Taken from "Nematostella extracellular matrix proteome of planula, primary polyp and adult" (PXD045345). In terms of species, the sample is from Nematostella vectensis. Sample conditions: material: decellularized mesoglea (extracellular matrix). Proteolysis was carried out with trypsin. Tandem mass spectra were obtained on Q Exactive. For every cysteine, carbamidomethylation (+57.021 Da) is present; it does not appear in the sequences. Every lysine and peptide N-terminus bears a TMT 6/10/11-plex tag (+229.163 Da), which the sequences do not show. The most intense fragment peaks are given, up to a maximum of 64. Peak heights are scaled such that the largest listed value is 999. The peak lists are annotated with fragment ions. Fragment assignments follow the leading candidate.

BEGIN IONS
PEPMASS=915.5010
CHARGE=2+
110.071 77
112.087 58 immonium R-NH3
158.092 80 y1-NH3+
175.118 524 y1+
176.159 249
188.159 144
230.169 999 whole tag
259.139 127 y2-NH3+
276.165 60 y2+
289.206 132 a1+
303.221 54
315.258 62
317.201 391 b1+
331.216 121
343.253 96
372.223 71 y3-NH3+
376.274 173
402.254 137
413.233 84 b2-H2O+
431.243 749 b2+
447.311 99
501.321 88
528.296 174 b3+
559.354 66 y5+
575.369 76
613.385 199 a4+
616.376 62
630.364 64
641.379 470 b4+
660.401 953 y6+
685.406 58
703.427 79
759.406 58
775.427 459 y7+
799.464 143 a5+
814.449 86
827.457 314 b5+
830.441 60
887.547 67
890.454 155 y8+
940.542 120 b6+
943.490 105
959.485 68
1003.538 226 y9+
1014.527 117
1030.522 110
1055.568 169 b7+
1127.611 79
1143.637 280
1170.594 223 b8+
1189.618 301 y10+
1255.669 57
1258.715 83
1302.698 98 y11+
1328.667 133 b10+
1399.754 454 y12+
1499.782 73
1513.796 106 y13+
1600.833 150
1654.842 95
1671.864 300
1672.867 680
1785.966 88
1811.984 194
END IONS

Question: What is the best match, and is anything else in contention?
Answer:
1. SNPLWIDDTGLLTR | high, 99%

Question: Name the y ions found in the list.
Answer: y1, y2, y5, y6, y7, y8, y9, y10, y11, y12 and y13.

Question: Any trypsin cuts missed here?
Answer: Zero missed sites.

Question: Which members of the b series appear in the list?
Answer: b1, b2, b3, b4, b5, b6, b7, b8 and b10.

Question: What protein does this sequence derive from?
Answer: Suppressor of forked domain-containing protein (NEMVEDRAFT_v1g186287, A7S6G7), residues 277 to 290.